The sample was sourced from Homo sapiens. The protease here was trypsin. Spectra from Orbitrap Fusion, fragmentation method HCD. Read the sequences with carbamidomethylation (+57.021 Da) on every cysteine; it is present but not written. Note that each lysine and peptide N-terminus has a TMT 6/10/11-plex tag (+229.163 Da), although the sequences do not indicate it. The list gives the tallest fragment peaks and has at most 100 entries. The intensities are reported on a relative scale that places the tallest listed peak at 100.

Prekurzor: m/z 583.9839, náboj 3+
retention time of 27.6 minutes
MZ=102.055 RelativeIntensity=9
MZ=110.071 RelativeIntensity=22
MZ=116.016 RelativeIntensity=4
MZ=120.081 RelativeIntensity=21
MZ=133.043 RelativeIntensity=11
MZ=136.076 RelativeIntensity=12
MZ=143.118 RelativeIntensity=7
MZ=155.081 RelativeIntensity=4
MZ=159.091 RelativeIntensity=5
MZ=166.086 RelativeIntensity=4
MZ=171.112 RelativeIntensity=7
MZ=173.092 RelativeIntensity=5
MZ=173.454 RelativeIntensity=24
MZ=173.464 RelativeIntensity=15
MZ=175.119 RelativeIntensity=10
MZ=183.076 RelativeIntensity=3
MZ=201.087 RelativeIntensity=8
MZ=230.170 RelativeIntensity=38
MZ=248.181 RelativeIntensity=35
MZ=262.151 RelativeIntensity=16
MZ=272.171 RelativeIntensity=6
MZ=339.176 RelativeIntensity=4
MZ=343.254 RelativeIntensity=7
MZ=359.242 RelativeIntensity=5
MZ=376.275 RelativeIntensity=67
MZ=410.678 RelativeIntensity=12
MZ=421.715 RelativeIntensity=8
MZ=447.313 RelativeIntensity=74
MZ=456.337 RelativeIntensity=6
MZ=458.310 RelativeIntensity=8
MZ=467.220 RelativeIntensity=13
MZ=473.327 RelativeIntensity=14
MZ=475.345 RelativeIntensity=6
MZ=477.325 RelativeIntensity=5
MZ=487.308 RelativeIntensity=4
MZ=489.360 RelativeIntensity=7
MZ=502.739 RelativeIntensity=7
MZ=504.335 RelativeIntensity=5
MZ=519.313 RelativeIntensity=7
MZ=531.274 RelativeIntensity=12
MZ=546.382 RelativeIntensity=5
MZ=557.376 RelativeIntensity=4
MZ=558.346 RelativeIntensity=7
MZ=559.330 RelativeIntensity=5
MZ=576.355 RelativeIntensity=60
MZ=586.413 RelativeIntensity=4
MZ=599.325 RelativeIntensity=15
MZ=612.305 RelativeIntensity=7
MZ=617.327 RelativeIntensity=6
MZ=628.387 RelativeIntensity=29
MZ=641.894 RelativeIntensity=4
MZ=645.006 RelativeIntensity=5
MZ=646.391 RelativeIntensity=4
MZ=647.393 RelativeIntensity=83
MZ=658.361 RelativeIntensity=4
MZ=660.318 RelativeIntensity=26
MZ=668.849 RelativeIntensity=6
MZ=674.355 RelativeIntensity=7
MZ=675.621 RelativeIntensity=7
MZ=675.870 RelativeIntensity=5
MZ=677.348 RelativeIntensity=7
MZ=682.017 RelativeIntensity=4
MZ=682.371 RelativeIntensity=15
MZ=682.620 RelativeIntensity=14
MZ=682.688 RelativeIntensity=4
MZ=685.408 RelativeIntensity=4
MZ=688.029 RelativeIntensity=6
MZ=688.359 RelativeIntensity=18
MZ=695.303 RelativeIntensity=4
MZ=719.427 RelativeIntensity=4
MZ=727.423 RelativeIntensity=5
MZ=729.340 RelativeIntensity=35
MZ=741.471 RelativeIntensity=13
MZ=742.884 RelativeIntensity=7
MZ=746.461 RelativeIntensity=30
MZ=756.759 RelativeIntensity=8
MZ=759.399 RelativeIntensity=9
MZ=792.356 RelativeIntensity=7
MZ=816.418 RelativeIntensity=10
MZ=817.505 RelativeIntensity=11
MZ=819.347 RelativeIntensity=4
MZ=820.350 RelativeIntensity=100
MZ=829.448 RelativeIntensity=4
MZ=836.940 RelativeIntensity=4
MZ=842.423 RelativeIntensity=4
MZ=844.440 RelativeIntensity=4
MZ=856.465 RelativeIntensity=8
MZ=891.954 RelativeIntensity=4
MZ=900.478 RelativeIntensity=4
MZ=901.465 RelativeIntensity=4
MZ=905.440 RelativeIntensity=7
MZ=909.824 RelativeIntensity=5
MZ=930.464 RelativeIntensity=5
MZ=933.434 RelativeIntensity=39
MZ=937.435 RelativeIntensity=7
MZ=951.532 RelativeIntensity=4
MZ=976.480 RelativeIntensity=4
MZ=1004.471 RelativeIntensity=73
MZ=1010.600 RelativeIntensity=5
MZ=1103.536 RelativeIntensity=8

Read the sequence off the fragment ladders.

Neutral precursor mass: 1748.930 Da, from m/z 583.9839 at charge 3+.

y ions: C-terminus first, starting mass water plus a proton (19.018):
y1 376.275: +357.257 = K(+229.16)
y2 447.313: +71.038 = A
y3 576.355: +129.042 = E
y4 647.393: +71.038 = A
y5 746.461: +99.068 = V
y6 817.505: +71.044 = A
Final y -> MH+: 932.43 = a stretch that the mass alone does not identify

The b ladder begins at 1.007 (a proton) and is read from the N-terminus:
b2 531.274: +530.267 = a gap, perhaps D + W, after taking off the terminal +229.16
b3 660.318: +129.044 = E
b4 820.350: +160.032 = C(+57.02)
b5 933.434: +113.084 = L/I
b6 1004.471: +71.037 = A
b7 1103.536: +99.065 = V

That gives [530.267]ECLAVAEAK; these steps do not settle the rest. Each L may be isoleucine.

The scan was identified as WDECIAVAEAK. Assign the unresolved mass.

(tmt)-WD weighs 530.269, for the gap of 530.267.
Total: 1748.917 Da calculated, 1748.930 Da from the precursor.

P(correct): 90%
Peak annotations: 102.055 imm E, 133.043 imm C(cam), 143.118 int(AV-28), 159.091 imm W, 171.112 int(AV), 173.092 int(AE-28), 183.076 int(AE-18), 201.087 int(AE), 230.170 whole tag, 376.275 y1, 447.313 y2, 531.274 b2, 558.346 y3-18, 559.330 y3-17, 576.355 y3, 647.393 y4, 660.318 b3, 746.461 y5, 792.356 a4, 817.505 y6, 820.350 b4, 905.440 a5, 933.434 b5, 976.480 a6, 1004.471 b6, 1103.536 b7